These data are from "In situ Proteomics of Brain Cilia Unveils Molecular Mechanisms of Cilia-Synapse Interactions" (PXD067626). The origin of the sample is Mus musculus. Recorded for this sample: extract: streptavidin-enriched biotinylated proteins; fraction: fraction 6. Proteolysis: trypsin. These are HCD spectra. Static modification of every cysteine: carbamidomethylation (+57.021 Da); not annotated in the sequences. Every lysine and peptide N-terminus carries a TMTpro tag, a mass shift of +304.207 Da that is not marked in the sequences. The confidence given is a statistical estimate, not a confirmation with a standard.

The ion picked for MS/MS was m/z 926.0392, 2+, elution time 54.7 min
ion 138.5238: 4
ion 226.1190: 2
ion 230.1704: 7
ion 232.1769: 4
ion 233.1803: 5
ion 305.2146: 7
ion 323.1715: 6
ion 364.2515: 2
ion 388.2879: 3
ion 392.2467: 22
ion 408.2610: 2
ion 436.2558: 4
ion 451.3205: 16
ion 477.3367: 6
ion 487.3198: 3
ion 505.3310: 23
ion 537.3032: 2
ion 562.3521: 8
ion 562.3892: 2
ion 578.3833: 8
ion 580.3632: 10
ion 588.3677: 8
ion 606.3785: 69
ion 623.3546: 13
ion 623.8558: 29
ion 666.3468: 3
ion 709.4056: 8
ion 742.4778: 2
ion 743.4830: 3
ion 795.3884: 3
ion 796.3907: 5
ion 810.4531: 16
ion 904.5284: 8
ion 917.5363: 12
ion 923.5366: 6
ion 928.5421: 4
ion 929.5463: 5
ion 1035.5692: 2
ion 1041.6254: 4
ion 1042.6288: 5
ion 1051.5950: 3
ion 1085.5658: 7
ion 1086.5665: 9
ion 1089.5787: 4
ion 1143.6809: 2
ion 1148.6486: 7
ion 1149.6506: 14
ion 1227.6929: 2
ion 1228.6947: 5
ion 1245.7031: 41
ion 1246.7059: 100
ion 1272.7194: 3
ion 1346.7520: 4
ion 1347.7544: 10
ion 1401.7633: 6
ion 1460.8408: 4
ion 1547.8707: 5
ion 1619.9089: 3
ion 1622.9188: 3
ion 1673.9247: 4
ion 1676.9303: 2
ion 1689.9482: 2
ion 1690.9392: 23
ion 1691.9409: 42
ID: SLTPPQITEEK [near certain, 99%]
Modifications: only the fixed ones
Molecular formula: C70[13C]14H141N15[15N]4O26
Calculated monoisotopic mass: 1850.0646 Da
Matched intensity: 48%
Bond coverage: 10 of 10
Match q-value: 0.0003
Protein match: NAD-dependent malic enzyme, mitochondrial (Me2, Q99KE1)
Protein positions: 576-586
Measured neutral mass: 1850.064 Da
Annotation:
* 451.3205 = y1
* 580.3632 = y2
* 709.4056 = y3
* 810.4531 = y4
* 923.5366 = y5
* 1051.5950 = y6
* 1148.6486 = y7
* 1245.7031 = y8
* 623.3546 = y8++
* 1346.7520 = y9
* 392.2467 = b1
* 505.3310 = b2
* 606.3785 = b3
* 928.5421 = b6
* 1041.6254 = b7
* 562.3521 = y2-H2O
* 1227.6929 = y8-H2O
* 487.3198 = b2-H2O
* 588.3677 = b3-H2O
* 364.2515 = a1
* 477.3367 = a2
* 578.3833 = a3
* 226.1190 = int PQ
* 323.1715 = int PPQ
* 436.2558 = int PPQI
* 537.3032 = int PPQIT
* 666.3468 = int PPQITE
* 305.2146 = cleaved tag
* 929.5463 = b6 M+1
* 1042.6288 = b7 M+1